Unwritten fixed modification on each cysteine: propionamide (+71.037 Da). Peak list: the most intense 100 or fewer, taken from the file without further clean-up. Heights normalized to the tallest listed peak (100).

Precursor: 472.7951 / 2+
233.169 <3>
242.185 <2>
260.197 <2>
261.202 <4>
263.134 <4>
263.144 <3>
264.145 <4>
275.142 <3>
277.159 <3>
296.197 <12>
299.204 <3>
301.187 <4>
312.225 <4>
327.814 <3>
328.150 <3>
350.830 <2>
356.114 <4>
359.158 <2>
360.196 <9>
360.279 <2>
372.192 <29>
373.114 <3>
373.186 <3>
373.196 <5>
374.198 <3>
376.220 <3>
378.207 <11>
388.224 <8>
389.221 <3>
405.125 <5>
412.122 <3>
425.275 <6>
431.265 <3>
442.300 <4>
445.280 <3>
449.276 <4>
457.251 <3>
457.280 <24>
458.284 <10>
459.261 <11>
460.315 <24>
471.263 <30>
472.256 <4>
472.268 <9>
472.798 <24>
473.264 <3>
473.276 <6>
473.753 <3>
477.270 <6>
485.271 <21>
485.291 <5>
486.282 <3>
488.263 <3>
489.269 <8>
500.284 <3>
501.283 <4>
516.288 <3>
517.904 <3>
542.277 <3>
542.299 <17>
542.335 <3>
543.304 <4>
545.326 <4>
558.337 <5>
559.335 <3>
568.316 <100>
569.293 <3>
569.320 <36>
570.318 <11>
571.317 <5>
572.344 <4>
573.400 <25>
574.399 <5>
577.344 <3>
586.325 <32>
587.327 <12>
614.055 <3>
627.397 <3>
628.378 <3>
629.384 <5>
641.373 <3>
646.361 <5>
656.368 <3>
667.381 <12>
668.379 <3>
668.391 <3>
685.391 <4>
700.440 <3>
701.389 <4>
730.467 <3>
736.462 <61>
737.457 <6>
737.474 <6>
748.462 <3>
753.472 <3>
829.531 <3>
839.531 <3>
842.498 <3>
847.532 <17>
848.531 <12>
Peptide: IFE(-h2o)LTVIK (80%)
Neutral mass: 943.576 Da
Annotated peaks:
- a2+, 233.169
- y2-H2O+, 242.185
- y2+, 260.197
- b3+, 372.192
- b3+ M+1, 373.196
- b3+ M+2, 374.198
- y4-H2O+, 442.300
- a4+, 457.280
- a4+ M+1, 458.284
- y4+, 460.315
- parent++, 472.798
- b4+, 485.271
- b5-H2O+, 568.316
- b5-H2O+ M+1, 569.320
- b5-H2O+ M+2, 570.318
- b5-H2O+ M+3, 571.317
- y5+, 573.400
- y5+ M+1, 574.399
- b5+, 586.325
- b5+ M+1, 587.327
- b6-H2O+, 667.381
- b6-H2O+ M+1, 668.379
- b6+, 685.391

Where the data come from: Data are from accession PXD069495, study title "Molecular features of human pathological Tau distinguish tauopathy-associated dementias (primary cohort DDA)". The specimen is from Homo sapiens. Sample conditions: material: cerebral cortex; clinical group: chronic traumatic encephalopathy; extract: sarkosyl-insoluble fraction. Protease: trypsin. Instrument: timsTOF Pro.